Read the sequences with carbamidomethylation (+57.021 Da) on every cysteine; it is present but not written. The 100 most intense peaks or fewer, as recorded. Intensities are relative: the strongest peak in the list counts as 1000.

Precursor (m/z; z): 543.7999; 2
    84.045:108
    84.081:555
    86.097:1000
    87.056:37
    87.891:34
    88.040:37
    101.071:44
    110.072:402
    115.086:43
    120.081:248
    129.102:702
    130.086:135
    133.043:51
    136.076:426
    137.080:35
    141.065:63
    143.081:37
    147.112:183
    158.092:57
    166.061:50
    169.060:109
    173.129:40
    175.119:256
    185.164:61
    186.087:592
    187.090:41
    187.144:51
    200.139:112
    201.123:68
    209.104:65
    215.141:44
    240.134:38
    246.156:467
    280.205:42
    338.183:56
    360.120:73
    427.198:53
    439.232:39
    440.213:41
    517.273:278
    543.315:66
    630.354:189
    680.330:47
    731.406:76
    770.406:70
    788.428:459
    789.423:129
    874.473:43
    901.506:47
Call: ANIGTIGVDAR
ID confidence: 99%
Elemental formula: C45H79N15O16; Calculated mass: 1085.5829 Da; Explained intensity: 50%; Backbone bonds with an ion: 7 of 10; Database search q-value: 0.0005; Protein match: Alkaline phosphatase (DPMN_056982, A0A9D4CUG7); Taxon: Dreissena polymorpha; Measured neutral mass: 1085.585 Da; Order taken from the database: A1-N2, G7-D9
Explained peaks: 175.12 (y1) | 246.16 (y2) | 517.27 (y5) | 630.35 (y6) | 731.41 (y7) | 788.43 (y8) | 901.51 (y9) | 186.09 (b2) | 770.41 (y8-H2O) | 169.06 (b2-NH3) | 338.18 (b4-H2O) | 439.23 (b5-H2O) | 440.21 (b5-NH3) | 158.09 (a2) | 187.14 (int. TI-CO) | 215.14 (int. TI) | 86.10 (L/I immonium) | 87.06 (N immonium) | 88.04 (D immonium) | 187.09 (b2 M+1)

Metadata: The sample was prepared from Dreissena polymorpha. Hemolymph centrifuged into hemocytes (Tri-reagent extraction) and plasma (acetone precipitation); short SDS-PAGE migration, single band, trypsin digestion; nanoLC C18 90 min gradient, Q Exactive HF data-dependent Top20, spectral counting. The protease used was trypsin. Which instrument? Q Exactive HF.